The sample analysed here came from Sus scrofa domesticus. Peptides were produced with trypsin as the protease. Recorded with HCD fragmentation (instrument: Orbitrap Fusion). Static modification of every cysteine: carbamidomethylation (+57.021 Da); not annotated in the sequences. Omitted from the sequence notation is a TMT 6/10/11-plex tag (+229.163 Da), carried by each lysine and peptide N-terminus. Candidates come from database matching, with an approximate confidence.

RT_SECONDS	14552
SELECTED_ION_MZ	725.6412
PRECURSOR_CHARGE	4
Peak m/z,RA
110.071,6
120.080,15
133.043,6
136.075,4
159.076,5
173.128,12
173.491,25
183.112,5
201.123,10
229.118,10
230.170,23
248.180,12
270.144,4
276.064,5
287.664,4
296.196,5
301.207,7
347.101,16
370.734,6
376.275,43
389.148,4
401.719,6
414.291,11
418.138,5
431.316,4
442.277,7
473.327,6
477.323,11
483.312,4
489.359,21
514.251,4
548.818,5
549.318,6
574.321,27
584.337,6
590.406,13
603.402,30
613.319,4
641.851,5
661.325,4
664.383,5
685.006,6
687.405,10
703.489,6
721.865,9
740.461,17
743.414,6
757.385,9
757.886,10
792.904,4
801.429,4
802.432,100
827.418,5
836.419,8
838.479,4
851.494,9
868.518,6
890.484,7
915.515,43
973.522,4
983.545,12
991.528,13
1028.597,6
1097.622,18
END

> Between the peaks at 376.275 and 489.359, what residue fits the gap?
The separation is 113.084, consistent with leucine or isoleucine (L/I) at residue mass 113.084.

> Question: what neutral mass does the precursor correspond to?
The m/z less the proton mass (1.00728), all multiplied by 4, is 2898.536 Da.

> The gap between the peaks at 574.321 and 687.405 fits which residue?
Observed difference: 113.084. Matching residue: leucine or isoleucine (L/I). Residue mass: 113.084.

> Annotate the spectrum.
802.432  b5
376.275  y1
915.515  b6
603.402  y3
574.321  b3
230.170  tag ion
489.359  y2
1097.622  b8-H2O
740.461  y4
347.101  internal ACD
983.545  y6
173.128  internal LS-CO
414.291  b2
201.123  internal LS
687.405  b4
757.886  y11++ M+1
229.118  internal LD
757.385  y11++
851.494  y5-NH3
721.865  y10++
836.419  y13++
301.207  b1
110.071  immonium H
1028.597  b7
370.734  y4++
584.337  y8++
868.518  y5
549.318  y7++ M+1
133.043  immonium C(cam)
827.418  y13-H2O++
418.138  internal AACD
276.064  internal CD
641.851  y9++
183.112  internal LS-H2O
548.818  y7++
159.076  internal SA
389.148  internal CLD
792.904  y12++

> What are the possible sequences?
1. ALCLDLLSLSAACDALDQHNLK (near certain, 99%)

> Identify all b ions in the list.
b1, b2, b3, b4, b5, b6 and b7.